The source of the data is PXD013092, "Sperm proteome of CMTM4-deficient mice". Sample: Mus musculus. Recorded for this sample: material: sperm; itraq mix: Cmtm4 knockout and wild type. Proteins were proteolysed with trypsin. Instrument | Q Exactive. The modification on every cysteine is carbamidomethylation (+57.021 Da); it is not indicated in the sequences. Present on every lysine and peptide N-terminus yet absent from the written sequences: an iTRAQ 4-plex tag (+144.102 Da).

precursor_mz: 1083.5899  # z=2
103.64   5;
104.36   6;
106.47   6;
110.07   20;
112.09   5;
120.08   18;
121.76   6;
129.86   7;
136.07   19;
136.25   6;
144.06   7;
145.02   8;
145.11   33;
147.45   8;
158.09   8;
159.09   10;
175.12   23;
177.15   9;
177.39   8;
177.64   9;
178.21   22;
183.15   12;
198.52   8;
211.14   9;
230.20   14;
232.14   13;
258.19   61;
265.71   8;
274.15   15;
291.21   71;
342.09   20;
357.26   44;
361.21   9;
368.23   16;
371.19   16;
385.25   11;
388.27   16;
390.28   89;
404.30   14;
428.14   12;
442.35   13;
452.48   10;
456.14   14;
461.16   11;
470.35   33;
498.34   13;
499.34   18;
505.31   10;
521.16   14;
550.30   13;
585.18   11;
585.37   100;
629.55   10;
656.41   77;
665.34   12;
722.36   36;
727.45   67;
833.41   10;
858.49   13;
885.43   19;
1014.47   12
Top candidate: LVLDAALALQEYGCDVK
Confidence in the match: very strong, 99%
Modifications: only the fixed ones
Formula: C91[13C]6H160N22[15N]2O29S
Calculated mass: 2165.1646 Da
Error: +0.3 ppm
Bonds covered: 13 of 16
Protein match: Alpha-1,3/1,6-mannosyltransferase ALG2 (Alg2, Q9DBE8)
Taxon: Mus musculus
Precursor neutral mass: 2165.165 Da
Annotation: Imm-Y at 136.07, whole tag at 145.11, a1 at 230.20, b1 at 258.19, y1 at 291.21, b2 at 357.26, int(LQE) at 371.19, y2 at 390.28, a3 at 442.35, b3 at 470.35, y3 at 505.31, b4 at 585.37, b5 at 656.41, y4 at 665.34, y5 at 722.36, b6 at 727.45, y6 at 885.43, y7 at 1014.47